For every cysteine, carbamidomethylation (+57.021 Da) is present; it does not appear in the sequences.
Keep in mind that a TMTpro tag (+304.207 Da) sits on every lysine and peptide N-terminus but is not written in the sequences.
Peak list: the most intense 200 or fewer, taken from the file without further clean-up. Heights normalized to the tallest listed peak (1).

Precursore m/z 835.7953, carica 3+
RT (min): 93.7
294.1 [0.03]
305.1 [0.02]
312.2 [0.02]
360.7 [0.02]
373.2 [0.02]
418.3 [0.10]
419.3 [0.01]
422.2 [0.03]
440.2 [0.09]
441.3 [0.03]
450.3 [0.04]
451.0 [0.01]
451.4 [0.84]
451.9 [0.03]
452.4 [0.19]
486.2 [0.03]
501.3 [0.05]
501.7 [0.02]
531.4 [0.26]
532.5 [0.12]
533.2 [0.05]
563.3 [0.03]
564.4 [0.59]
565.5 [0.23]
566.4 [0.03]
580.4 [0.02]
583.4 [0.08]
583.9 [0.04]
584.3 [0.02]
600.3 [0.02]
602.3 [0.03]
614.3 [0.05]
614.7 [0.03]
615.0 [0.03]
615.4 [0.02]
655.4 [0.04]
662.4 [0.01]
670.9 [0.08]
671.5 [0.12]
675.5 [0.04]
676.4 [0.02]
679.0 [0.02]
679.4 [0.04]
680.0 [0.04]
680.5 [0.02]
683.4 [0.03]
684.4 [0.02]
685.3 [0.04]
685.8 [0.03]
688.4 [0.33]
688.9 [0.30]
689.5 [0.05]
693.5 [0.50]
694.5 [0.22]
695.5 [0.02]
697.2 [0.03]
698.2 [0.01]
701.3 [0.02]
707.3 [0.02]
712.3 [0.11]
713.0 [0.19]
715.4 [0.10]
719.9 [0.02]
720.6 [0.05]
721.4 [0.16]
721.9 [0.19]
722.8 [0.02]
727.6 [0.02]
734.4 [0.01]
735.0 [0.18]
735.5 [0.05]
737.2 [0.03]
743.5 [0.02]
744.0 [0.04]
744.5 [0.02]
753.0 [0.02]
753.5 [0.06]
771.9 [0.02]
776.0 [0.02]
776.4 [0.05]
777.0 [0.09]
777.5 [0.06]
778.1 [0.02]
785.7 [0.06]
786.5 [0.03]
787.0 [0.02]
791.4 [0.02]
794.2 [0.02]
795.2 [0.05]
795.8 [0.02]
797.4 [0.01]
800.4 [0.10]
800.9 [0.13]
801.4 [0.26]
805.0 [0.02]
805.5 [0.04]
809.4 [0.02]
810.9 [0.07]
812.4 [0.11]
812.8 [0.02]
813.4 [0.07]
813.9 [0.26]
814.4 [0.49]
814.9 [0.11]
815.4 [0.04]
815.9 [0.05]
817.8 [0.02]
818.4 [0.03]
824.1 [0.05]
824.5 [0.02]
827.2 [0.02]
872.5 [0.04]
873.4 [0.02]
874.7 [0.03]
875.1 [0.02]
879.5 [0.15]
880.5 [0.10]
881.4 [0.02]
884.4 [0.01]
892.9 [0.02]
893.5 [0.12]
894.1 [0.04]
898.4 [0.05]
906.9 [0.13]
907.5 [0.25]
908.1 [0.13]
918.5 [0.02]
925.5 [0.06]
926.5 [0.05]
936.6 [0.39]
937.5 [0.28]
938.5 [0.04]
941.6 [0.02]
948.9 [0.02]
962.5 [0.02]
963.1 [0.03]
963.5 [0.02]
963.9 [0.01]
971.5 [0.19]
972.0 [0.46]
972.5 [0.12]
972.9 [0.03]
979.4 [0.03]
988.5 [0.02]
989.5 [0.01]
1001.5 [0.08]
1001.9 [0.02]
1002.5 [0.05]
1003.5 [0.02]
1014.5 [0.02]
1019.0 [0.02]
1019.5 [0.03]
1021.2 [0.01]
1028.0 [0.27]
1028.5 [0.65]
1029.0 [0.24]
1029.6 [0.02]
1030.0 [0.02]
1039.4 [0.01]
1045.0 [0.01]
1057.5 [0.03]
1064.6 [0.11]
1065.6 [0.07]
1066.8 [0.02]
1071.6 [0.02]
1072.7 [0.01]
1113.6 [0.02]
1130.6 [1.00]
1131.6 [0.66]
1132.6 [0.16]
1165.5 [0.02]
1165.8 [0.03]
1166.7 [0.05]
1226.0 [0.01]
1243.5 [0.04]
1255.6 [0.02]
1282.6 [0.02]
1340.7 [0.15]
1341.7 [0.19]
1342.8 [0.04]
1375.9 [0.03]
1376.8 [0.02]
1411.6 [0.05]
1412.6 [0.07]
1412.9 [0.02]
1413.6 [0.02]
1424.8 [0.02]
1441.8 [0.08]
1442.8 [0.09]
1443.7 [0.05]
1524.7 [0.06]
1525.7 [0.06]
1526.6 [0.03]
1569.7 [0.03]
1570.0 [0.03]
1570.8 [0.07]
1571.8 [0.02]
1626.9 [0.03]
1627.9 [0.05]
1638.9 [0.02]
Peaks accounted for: 451.4 y1 +K | 564.4 y2 +I | 693.5 y3 +E | 879.5 y4 +W | 440.2 y4(2+) | 936.6 y5 +G | 1064.6 y6 +Q | 1375.9 y9 +PLT | 688.4 y9(2+) | 753.0 y10(2+) +E | 418.3 b1 +L | 531.4 b2 +L | 743.5 b4 +PD | 872.5 b5 +E | 1001.5 b6 +E | 1130.6 b7 +E | 1340.7 b9 +PL | 670.9 b9(2+) | 1441.8 b10 +T | 721.4 b10(2+) | 1570.0 b11 +Q | 1626.9 b12 +G | 814.4 b12(2+) | 906.9 b13(2+) +W | 971.5 b14(2+) +E | 1028.5 b15(2+) +I | 675.5 y3-H2O | 712.3 b10-H2O(2+) | 419.3 b1 iso1 | 532.5 b2 iso1 | 565.5 y2 iso1 | 676.4 y3-H2O iso1 | 694.5 y3 iso1 | 873.4 b5 iso1 | 880.5 y4 iso1 | 937.5 y5 iso1 | 1065.6 y6 iso1 | 1131.6 b7 iso1 | 1376.8 y9 iso1
ID: LLPDEEEPLTQGWEIK
Chance of being right: 99%
Formula: C102[13C]14H183N21[15N]4O35 | Calculated mass: 2504.3660 Da | Explained intensity: 50% | Bond coverage: 13 of 15 | Protein: Putative YciO protein, TsaC/YrdC-like protein (KY5_0474, A0A291Q1M2) | Location: 146-161 | Order taken from the database: P3-D4, P8-L9

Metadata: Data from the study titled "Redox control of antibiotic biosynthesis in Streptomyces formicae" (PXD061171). The specimen is from Streptomyces formicae. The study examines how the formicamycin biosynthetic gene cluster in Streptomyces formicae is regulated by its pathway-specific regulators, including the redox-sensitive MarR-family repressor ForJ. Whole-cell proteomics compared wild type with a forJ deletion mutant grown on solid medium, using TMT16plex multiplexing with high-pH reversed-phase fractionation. Recorded for this sample: material: whole-cell biomass; medium: SFM agar; time: 5 days growth. The peptides come from proteins digested with trypsin. Peptides were fragmented with CID and the spectra were recorded on Orbitrap Eclipse. Expect fragment mass errors of up to 0.5 m/z.